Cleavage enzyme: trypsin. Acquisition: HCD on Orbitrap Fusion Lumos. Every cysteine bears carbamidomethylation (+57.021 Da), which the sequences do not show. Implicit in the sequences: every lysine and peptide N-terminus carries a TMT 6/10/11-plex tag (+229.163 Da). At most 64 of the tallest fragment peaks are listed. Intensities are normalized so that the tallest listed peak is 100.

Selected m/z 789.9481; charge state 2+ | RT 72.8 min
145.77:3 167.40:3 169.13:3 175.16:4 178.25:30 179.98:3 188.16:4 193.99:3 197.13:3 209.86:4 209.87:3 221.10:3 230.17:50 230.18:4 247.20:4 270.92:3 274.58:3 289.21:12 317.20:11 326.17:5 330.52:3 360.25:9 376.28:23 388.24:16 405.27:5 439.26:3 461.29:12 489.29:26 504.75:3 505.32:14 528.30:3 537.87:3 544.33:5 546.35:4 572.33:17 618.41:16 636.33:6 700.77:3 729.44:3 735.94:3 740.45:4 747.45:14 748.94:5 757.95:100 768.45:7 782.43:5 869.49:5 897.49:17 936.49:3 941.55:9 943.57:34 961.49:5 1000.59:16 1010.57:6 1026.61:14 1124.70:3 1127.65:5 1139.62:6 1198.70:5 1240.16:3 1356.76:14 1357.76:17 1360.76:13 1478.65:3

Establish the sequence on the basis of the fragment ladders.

The neutral mass is 1577.882 Da for the 2+ precursor at m/z 789.9481.

y series, reading in from the C-terminus, initial value water plus a proton (19.018):
y1 376.28: +357.26 = K(+229.16)
y2 505.32: +129.04 = E
y3 618.41: +113.09 = L/I
y4 747.45: +129.04 = E
y6 943.57: +196.12 = a gap that may be P + V (this step gives no order)
Beyond the last y ion, up to the whole peptide (MH+): 635.32 = a gap that this step does not resolve

The b series is read from the N-terminus and starts from a proton (1.007):
b1 317.20: +316.19 = S with the terminal +229.16
b2 388.24: +71.04 = A
b3 489.29: +101.05 = T
b4 636.33: +147.04 = M(+15.99)
b ion 961.49: +325.16 = a gap that this step does not resolve
MH+ - H2O - last b ion: 599.39 = a gap that this step does not resolve

Partial sequence: SATM(+15.99)[196.12 Da]ELEK. L is written for L/I.

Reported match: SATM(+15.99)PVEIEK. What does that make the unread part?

Gap 196.12 -> PV (196.121)
Its calculated mass is 1577.874 Da, and the precursor gives 1577.882.

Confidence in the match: 99%
Matched peaks: 230.17 (cleaved tag), 289.21 (a_1+), 317.20 (b_1+), 326.17 (internal PVE), 360.25 (a_2+), 376.28 (y_1+), 388.24 (b_2+), 439.26 (internal PVEI), 461.29 (a_3+), 489.29 (b_3+), 505.32 (y_2+), 572.33 (b_4-CH4SO+), 618.41 (y_3+), 636.33 (b_4+), 729.44 (y_4-H2O+), 747.45 (y_4+), 757.95 (parent-CH4SO++), 768.45 (b_6-CH4SO+), 897.49 (b_7-CH4SO+), 943.57 (y_6+), 961.49 (b_7+), 1010.57 (b_8-CH4SO+), 1026.61 (y_7-CH4SO+), 1127.65 (y_8-CH4SO+), 1139.62 (b_9-CH4SO+), 1198.70 (y_9-CH4SO+)